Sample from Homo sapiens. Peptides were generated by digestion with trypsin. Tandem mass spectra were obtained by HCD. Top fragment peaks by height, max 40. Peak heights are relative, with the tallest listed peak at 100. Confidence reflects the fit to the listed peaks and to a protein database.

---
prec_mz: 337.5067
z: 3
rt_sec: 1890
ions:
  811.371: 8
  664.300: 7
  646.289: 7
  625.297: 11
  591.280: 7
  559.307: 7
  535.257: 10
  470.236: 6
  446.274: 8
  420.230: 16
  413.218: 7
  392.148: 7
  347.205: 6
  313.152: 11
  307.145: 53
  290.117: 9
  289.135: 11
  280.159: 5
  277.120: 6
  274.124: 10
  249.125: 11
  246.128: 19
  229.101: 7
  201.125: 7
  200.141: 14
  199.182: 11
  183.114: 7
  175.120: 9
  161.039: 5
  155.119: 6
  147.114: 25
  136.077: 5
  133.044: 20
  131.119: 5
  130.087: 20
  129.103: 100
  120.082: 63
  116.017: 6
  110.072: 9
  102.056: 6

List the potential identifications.
AKFEN[Deamidated]LC[Carbamidomethyl]K
Chance of being right: 99%

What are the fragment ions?
E immonium = 102.06 | F immonium = 120.08 | y1-H2O = 129.10 | y1-NH3 = 130.09 | C(cam) immonium = 133.04 | y1 = 147.11 | b2-NH3 = 183.11 | b2 = 200.14 | internal LC[Carbamidomethyl]-CO = 246.13 | internal FE-CO = 249.13 | internal LC[Carbamidomethyl] = 274.12 | internal FE = 277.12 | y2-H2O = 289.14 | y2-NH3 = 290.12 | y2 = 307.15 | b3 = 347.21 | internal FEN[Deamidated] = 392.15 | y3 = 420.23 | y7^2+ = 470.24 | y4 = 535.26 | b5 = 591.28 | y5-H2O = 646.29 | y5 = 664.30 | y6 = 811.37

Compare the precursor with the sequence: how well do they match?
The calculated m/z comes out at 337.5040, for an error of +7.9 ppm.

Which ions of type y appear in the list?
y1, y2, y3, y4, y5, y6 and y7.